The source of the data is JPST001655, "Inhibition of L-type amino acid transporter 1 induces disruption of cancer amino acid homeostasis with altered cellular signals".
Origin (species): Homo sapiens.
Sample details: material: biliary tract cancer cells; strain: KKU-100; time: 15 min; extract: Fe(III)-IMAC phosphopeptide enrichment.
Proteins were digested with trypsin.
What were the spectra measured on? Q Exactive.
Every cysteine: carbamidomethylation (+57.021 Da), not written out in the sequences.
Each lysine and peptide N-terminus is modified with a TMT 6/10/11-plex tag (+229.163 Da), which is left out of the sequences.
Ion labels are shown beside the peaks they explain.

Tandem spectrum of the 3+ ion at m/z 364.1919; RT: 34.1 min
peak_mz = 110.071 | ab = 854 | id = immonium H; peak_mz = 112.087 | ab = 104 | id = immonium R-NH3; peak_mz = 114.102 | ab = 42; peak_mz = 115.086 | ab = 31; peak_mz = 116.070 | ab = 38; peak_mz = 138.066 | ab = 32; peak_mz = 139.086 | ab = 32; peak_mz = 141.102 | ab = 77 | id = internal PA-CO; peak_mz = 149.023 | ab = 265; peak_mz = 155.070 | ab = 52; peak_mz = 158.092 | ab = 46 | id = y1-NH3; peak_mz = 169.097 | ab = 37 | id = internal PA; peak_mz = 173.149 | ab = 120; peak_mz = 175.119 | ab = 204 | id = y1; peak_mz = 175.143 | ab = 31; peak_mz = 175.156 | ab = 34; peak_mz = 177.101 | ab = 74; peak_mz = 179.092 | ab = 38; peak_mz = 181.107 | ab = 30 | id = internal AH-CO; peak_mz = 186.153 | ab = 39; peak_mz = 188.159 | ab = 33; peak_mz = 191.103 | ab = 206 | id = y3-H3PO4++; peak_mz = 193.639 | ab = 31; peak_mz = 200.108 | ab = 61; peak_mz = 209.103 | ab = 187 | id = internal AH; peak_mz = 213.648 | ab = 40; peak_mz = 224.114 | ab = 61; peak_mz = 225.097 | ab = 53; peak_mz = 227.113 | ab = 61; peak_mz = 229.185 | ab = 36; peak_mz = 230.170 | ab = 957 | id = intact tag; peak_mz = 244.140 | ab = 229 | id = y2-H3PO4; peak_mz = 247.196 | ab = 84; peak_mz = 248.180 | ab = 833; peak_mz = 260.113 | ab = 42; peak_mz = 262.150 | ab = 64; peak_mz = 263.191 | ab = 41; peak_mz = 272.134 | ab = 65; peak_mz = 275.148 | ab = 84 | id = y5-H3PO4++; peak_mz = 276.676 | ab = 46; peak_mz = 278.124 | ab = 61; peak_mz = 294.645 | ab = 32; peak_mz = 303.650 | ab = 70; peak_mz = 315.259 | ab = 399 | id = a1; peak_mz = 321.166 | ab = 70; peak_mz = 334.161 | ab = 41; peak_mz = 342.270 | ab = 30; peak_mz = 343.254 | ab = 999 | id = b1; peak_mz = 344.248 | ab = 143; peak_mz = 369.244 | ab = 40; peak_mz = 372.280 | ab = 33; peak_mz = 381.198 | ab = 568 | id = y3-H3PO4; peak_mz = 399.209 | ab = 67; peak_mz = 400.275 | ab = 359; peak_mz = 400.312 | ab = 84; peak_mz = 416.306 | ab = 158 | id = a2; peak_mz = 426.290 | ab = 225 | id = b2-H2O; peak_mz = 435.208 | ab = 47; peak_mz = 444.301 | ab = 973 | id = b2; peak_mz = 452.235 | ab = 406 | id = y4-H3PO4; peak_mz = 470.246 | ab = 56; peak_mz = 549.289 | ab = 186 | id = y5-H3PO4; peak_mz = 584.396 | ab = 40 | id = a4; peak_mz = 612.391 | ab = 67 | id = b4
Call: LTPAHS(ph)R
Reliability: 99%
Modifications: phosphorylation on S6
Molecular formula: C41[13C]4H77N13[15N]O15P
Monoisotopic mass: 1089.5535 Da
Intensity explained: 67%
Backbone bonds with an ion: 4 of 6
From protein: Formin-like protein 1 (FMNL1, O95466)
Location: 206-212
Species: Homo sapiens
Observed mass: 1089.554 Da